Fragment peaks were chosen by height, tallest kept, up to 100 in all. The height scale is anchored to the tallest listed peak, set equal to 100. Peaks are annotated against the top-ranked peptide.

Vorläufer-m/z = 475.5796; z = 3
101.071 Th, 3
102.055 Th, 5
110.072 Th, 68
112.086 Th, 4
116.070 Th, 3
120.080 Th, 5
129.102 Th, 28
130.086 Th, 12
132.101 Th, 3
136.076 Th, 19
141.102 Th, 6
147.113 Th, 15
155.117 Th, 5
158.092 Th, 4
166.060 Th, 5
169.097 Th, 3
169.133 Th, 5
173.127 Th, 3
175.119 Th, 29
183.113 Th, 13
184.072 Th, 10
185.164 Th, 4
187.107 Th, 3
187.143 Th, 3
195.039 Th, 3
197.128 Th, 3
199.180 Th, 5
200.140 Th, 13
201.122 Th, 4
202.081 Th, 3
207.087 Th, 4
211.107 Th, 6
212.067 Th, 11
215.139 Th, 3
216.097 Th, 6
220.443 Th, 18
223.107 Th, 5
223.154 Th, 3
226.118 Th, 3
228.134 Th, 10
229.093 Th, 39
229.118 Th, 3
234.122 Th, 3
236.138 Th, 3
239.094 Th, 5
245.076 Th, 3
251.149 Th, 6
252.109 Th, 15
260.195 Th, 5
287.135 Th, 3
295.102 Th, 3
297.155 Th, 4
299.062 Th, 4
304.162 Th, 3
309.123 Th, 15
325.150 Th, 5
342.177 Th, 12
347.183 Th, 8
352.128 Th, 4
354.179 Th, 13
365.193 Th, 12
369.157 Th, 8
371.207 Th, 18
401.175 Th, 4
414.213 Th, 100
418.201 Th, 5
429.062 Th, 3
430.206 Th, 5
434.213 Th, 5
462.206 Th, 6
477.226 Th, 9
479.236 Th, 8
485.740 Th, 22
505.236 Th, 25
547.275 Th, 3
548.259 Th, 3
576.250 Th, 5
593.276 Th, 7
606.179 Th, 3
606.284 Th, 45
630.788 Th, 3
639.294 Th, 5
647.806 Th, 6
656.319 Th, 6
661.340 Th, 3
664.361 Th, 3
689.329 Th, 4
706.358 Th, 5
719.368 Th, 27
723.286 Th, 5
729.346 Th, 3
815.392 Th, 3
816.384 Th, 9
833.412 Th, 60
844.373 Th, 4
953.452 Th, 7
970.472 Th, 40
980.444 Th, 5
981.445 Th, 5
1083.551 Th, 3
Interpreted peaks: {"imm E": 102.055, "imm H": 110.072, "imm R-NH3": 112.086, "y1-NH3": 158.092, "y1": 175.119, "int SN-H2O": 184.072, "int IT-CO": 187.143, "int IT-H2O": 197.128, "a2": 200.140, "int SN": 202.081, "b2-NH3": 211.107, "int IT": 215.139, "int IH-CO": 223.154, "b2": 228.134, "int NN": 229.093, "int IH": 251.149, "int HN": 252.109, "y2-NH3": 287.135, "y2": 304.162, "b3-NH3": 325.150, "b3": 342.177, "int NIH": 365.193, "y3-NH3": 401.175, "y3": 418.201, "y8-NH3++": 477.226, "int NNIH": 479.236, "y8++": 485.740, "y4": 505.236, "y5": 606.284, "y11-NH3++": 647.806, "y11++": 656.319, "b6-NH3": 689.329, "b6": 706.358, "y6": 719.368, "y7-H2O": 815.392, "y7-NH3": 816.384, "y7": 833.412, "y8-NH3": 953.452, "y8": 970.472, "y9": 1083.551}
Candidate sequences:
1) INNIHNITSNER (99%)
Chemical formula: C58H97N21O21
Theoretical neutral mass: 1423.7168 Da
Intensity explained: 54%
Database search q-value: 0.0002
Measured neutral mass: 1423.717 Da
Residues the ladder does not order: none

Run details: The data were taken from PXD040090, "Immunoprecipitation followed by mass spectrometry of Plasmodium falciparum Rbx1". Sampled organism(s): Plasmodium falciparum 3D7. Sample details: genotype: episomal PfRbx1-myc expression; treatment: Myc-Trap immunoprecipitation; extract: anti-Myc immunoprecipitate eluate. The peptides come from proteins digested with trypsin. MS instrument: Q Exactive HF | fragmentation: HCD.